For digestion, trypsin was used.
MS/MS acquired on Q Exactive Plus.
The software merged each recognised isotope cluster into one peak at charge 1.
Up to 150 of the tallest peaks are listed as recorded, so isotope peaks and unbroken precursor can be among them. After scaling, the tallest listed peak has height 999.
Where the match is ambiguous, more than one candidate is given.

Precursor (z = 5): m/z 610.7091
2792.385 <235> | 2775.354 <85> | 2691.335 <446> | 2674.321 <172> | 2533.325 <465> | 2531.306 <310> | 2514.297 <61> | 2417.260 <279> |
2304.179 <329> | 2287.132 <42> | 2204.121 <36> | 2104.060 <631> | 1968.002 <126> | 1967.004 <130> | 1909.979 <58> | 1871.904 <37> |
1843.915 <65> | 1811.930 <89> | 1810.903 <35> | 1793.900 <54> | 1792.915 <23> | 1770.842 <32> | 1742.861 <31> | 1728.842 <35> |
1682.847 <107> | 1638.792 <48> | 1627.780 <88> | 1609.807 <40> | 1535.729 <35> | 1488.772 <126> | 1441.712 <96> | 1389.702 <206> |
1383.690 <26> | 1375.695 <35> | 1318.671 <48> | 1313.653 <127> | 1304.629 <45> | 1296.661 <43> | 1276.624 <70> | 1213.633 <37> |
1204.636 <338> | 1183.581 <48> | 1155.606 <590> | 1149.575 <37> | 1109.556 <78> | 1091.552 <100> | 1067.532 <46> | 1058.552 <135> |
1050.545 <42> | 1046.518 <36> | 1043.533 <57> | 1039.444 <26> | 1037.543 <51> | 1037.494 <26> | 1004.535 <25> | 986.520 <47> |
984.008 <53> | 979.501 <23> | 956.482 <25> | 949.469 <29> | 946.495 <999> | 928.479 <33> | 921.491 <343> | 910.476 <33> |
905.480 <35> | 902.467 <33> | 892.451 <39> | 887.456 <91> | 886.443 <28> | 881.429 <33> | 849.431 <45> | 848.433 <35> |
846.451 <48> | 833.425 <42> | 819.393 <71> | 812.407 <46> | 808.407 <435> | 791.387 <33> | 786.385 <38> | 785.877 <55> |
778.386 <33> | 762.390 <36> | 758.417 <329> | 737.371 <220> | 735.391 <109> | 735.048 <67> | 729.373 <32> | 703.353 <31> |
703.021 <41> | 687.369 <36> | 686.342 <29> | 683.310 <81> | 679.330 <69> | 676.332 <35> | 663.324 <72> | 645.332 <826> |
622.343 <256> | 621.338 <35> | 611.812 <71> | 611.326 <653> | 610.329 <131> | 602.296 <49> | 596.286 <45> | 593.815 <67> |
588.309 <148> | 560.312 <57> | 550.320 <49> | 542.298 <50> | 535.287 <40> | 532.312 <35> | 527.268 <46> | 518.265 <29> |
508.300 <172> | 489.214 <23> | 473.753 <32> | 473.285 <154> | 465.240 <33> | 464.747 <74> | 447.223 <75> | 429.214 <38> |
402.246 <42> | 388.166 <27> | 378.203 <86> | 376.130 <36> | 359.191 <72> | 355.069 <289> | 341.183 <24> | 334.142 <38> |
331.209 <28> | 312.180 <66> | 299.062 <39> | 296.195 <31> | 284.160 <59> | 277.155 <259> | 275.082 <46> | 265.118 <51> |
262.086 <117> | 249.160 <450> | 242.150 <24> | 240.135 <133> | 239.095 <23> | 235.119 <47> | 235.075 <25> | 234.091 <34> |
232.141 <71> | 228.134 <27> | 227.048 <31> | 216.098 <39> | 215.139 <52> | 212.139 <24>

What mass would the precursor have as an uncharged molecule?
3048.509 Da, from (m/z − 1.00728) × 5.

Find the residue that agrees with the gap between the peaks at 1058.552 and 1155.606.
Difference 97.054, in line with proline (P) (residue mass 97.053).

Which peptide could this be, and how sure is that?
GSLTC(cam)NLTVHGVQGHVAYPHLADNPVHR, 0.99

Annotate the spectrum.
215.139 → internal LT
228.134 → internal NL
234.091 → internal TC(cam)-CO
235.119 → internal PH
240.135 → b3-H2O
262.086 → internal TC(cam)
275.082 → internal C(cam)N
312.180 → y2
341.183 → b4-H2O
359.191 → b4
376.130 → internal TC(cam)N
388.166 → internal C(cam)NL
489.214 → internal LTC(cam)N
508.300 → y4
622.343 → y5
735.048 → y20^3+
737.371 → y6
791.387 → y7-NH3
808.407 → y7
921.491 → y8
946.495 → y17-H2O^2+
984.008 → y18^2+
1043.533 → y19-H2O^2+
1058.552 → y9
1155.606 → y10
1318.671 → y11
1389.702 → y12
1488.772 → y13
1682.847 → y15
1792.915 → y16-H2O
1793.900 → y16-NH3
1810.903 → y16
1909.979 → y17
1967.004 → y18
1968.002 → y18 isotope
2104.060 → y19
2304.179 → y21
2417.260 → y22
2514.297 → y23-NH3
2531.306 → y23
2674.321 → y24-NH3
2691.335 → y24
2775.354 → y25-NH3
2792.385 → y25

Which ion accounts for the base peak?
The identity of the m/z 946.495 peak is y17-H2O^2+: the last 17 residues (VQGHVAYPHLADNPVHR), charge 2+ after loss of water.

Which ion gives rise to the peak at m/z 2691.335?
You are looking at y24 at m/z 2691.335, which corresponds to the last 24 residues (CNLTVHGVQGHVAYPHLADNPVHR), charge 1+.